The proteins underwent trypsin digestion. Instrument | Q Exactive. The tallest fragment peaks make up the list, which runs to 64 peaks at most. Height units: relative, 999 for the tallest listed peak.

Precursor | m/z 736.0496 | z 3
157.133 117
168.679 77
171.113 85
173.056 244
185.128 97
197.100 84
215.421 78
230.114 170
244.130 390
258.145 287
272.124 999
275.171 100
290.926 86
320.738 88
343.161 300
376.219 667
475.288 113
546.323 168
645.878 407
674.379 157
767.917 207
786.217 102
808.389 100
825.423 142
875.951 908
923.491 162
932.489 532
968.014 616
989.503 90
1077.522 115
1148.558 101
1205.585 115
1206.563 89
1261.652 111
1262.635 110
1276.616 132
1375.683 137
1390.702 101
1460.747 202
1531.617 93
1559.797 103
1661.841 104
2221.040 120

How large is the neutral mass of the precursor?
By the relation M = (m/z − 1.00728) × 3, M is 2205.127 Da.

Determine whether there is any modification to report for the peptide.
None.

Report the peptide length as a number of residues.
Its length is 20 residues.

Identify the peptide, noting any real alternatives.
DGVALTDEDVRTFIQAVTQK
Reliability: near certain

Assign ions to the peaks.
- 275.171: y2
- 376.219: y3
- 475.288: y4
- 546.323: y5
- 674.379: y6
- 645.878: y11²⁺
- 767.917: y13²⁺
- 825.423: y14²⁺
- 875.951: y15²⁺
- 932.489: y16²⁺
- 968.014: y17²⁺
- 173.056: b2
- 272.124: b3
- 343.161: b4
- 258.145: y2-NH3
- 923.491: y16-H2O²⁺
- 244.130: a3
- 157.133: AL-CO internal
- 171.113: VA internal
- 185.128: AL internal
- 230.114: TQ internal